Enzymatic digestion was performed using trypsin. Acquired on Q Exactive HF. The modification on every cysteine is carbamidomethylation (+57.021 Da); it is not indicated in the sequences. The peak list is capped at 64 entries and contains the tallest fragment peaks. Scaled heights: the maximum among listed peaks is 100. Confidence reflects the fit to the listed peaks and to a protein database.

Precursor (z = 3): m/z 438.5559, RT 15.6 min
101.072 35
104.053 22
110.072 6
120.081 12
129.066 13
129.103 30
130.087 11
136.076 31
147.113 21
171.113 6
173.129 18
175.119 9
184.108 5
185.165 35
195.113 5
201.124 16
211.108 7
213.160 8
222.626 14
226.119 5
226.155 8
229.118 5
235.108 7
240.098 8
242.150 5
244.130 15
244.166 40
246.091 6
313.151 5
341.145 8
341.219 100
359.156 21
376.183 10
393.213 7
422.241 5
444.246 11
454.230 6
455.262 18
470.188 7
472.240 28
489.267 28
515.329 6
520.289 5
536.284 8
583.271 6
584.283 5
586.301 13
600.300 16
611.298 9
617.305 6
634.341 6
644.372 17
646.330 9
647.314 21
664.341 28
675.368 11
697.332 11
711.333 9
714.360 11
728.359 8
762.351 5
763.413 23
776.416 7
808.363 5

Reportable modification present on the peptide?
No, none.

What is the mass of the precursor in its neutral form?
1312.646 Da [(m/z − 1.00728) × 3].

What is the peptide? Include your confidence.
KDDIQQMNPPK - high; or KDDLQQMNPPK - very low
The I/L forms fit the peaks equally well.

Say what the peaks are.
| m/z | ion |
|---|---|
| 147.113 | y1 |
| 244.166 | y2 |
| 341.219 | y3 |
| 171.113 | y3(2+) |
| 455.262 | y4 |
| 586.301 | y5 |
| 714.360 | y6 |
| 244.130 | b2 |
| 359.156 | b3 |
| 472.240 | b4 |
| 600.300 | b5 |
| 728.359 | b6 |
| 584.283 | b10(2+) |
| 129.103 | y1-H2O |
| 130.087 | y1-NH3 |
| 226.155 | y2-H2O |
| 697.332 | y6-NH3 |
| 226.119 | b2-H2O |
| 341.145 | b3-H2O |
| 454.230 | b4-H2O |
| 583.271 | b5-NH3 |
| 711.333 | b6-NH3 |
| 444.246 | a4 |
| 195.113 | internal-PP |
| 201.124 | internal-DI-CO |
| 229.118 | internal-DI |
| 242.150 | internal-IQ |
| 246.091 | internal-MN |
| 101.072 | immonium Q |
| 104.053 | immonium M |

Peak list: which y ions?
y1, y2, y3, y4, y5 and y6.